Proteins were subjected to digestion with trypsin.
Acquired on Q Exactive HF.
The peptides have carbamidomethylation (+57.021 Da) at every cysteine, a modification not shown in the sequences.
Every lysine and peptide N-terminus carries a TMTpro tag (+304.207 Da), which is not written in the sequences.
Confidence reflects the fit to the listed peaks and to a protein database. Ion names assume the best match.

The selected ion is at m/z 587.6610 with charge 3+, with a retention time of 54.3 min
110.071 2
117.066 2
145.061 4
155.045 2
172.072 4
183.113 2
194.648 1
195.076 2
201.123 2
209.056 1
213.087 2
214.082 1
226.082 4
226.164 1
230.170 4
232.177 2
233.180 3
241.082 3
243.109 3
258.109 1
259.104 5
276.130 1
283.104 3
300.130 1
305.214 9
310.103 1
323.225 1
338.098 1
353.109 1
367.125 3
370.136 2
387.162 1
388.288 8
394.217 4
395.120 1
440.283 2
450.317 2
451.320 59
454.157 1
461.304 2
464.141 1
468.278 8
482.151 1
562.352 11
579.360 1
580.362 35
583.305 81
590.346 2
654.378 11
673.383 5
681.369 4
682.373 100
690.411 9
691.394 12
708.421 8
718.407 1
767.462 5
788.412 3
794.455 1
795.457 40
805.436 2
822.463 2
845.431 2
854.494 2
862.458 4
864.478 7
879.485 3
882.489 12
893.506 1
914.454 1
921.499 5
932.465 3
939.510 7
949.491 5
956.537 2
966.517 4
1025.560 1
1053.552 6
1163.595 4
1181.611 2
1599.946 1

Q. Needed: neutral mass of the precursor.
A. 1759.961 Da, where the mass equals 3 times (m/z − 1.00728).

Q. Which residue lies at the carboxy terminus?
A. K (lysine).

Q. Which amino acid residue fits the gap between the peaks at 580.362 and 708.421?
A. Subtraction gives 128.059, which matches the residue mass of glutamine (Q) (128.059).

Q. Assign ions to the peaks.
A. [(682.373, "b3"), (583.305, "b2"), (451.320, "y1"), (795.457, "b4"), (580.362, "y2"), (882.489, "b5"), (691.394, "y3-NH3"), (562.352, "y2-H2O"), (654.378, "a3"), (690.411, "y3-H2O"), (305.214, "whole tag"), (468.278, "b1"), (708.421, "y3"), (864.478, "b5-H2O"), (939.510, "b6"), (1053.552, "b7"), (259.104, "SGN internal"), (767.462, "a4"), (949.491, "y6-NH3"), (921.499, "b6-H2O"), (145.061, "SG internal"), (1163.595, "b8-H2O"), (862.458, "y5-NH3"), (966.517, "y6"), (172.072, "GN internal"), (879.485, "y5"), (243.109, "NQ internal"), (440.283, "a1"), (854.494, "a5"), (805.436, "y4-NH3"), (1181.611, "b8"), (822.463, "y4"), (183.113, "LS-H2O internal"), (201.123, "LS internal"), (117.066, "SG-CO internal"), (1025.560, "a7"), (258.109, "QE internal"), (226.164, "y1 2+"), (300.130, "GNQ internal"), (387.162, "SGNQ internal")]

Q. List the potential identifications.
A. YDVLSGNQEK (0.99)

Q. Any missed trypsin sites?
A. Missed sites: 0.

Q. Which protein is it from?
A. Synaptic vesicle 2-related protein (Svop, Q9Z2I7), residues 264 to 273.

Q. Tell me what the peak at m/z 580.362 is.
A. m/z 580.362 corresponds to y2, i.e. the last 2 residues (EK), charge 1+.

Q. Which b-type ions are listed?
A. b1, b2, b3, b4, b5, b6, b7 and b8.